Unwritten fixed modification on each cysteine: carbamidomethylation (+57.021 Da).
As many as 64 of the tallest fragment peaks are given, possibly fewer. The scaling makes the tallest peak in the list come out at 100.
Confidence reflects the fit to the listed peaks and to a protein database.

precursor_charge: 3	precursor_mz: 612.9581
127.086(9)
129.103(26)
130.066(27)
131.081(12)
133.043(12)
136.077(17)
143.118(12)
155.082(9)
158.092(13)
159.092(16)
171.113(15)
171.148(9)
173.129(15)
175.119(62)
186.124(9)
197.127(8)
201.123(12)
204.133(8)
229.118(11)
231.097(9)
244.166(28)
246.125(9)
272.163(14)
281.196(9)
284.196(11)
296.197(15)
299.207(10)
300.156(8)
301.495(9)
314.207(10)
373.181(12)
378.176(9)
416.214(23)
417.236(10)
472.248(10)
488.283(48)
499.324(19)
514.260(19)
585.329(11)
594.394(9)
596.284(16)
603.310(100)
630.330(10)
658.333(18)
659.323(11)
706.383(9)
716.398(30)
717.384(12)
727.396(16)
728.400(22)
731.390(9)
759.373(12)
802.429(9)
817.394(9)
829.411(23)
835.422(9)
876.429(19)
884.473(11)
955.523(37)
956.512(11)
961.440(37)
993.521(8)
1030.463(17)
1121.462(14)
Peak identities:
- y5, 603.310
- y1, 175.119
- y4, 488.283
- b8, 961.440
- y6, 716.398
- y7, 876.429
- b5, 658.333
- immonium W, 159.092
- b9, 1121.462
- y1-NH3, 158.092
- b6, 759.373
- b3, 373.181
- immonium C(cam), 133.043
- b4, 472.248
- internal-IDA, 300.156
Candidate: TDRVWTSDCIDALER
Reliability: 99%
Modified residues: only the fixed ones | Calculated mass: 1835.8472 Da | Precursor error: +2.9 ppm | Precursor neutral mass: 1835.852 Da | Residues the ladder does not order: T1-R3, S7-D8, A12-E14

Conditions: The sample was obtained from Streptomyces peucetius subsp. caesius. Digestion protease: trypsin. MS/MS on Q Exactive HF, fragmentation by HCD.